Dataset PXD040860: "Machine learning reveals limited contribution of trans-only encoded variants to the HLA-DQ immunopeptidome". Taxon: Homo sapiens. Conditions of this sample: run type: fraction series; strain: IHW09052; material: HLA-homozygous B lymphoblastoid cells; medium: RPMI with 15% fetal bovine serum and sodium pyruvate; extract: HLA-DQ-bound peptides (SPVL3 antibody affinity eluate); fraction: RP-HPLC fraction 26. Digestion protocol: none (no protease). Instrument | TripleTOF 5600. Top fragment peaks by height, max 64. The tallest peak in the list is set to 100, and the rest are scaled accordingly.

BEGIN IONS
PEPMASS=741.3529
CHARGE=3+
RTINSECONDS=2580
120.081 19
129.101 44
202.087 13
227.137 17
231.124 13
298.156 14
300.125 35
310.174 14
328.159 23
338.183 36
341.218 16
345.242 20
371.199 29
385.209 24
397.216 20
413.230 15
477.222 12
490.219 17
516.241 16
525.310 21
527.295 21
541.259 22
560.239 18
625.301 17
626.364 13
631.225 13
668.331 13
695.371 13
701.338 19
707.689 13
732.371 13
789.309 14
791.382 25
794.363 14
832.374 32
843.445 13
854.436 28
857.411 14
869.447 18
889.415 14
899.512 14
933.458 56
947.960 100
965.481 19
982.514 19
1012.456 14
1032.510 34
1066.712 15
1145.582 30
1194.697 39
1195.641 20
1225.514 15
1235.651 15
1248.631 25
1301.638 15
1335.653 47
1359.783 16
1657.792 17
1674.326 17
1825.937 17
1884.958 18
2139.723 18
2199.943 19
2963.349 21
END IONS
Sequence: TPEPSDIFSCIVTHEIDRY
Certainty: 0.99
Mods: none
Mass error: +0.3 ppm
Share of listed intensity explained: 34%
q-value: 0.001
Protein: HLA class II histocompatibility antigen, DM alpha chain (HLA-DMA, P28067)
Taxon: Homo sapiens
Assigned peaks: 120.081 (imm F), 300.125 (PSD internal), 328.159 (b(3)), 338.183 (y(2)), 668.331 (y(11)^2+), 832.374 (y(6)), 933.458 (y(7)), 947.960 (y(16)^2+), 1012.456 (y(17)^2+), 1032.510 (y(8)), 1145.582 (y(9)), 1248.631 (y(10)), 1335.653 (y(11))